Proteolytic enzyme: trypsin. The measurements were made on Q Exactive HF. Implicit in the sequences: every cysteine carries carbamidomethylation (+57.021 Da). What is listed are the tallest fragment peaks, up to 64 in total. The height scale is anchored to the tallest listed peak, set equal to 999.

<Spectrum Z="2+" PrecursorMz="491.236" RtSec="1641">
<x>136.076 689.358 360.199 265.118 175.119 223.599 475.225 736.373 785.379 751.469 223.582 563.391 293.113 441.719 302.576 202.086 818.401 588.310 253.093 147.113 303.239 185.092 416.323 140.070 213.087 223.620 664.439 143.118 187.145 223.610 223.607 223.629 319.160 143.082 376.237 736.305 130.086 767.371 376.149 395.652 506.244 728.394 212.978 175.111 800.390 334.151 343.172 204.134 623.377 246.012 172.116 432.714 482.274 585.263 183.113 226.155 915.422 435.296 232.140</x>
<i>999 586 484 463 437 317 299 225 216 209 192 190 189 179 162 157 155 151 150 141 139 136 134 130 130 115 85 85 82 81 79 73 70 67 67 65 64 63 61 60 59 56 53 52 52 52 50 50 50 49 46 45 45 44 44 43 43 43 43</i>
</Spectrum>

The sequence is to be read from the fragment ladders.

The 2+ precursor at m/z 491.236 corresponds to a neutral mass of 980.457 Da.

y series, reading in from the C-terminus, initial value water plus a proton (19.018):
y1 175.119: +156.101 = R
y2 232.140: +57.021 = G
y3 360.199: +128.059 = Q
y4 475.225: +115.026 = D
y5 588.310: +113.085 = L/I
y6 689.358: +101.048 = T
y7 818.401: +129.043 = E
Going from the last y ion to the whole peptide (MH+): 163.06 = Y

The peptide assignment is YETIDQGR, for which the calculated mass is 980.456 Da. Note that the steps do not separate L from I.

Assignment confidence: 0.99
Interpreted peaks:
| m/z | ion |
|---|---|
| 136.076 | imm Y |
| 689.358 | y(6)+ |
| 360.199 | y(3)+ |
| 265.118 | a(2)+ |
| 175.119 | y(1)+ |
| 475.225 | y(4)+ |
| 293.113 | b(2)+ |
| 818.401 | y(7)+ |
| 588.310 | y(5)+ |
| 376.149 | b(3)-H2O+ |
| 800.390 | y(7)-H2O+ |
| 343.172 | y(3)-NH3+ |
| 232.140 | y(2)+ |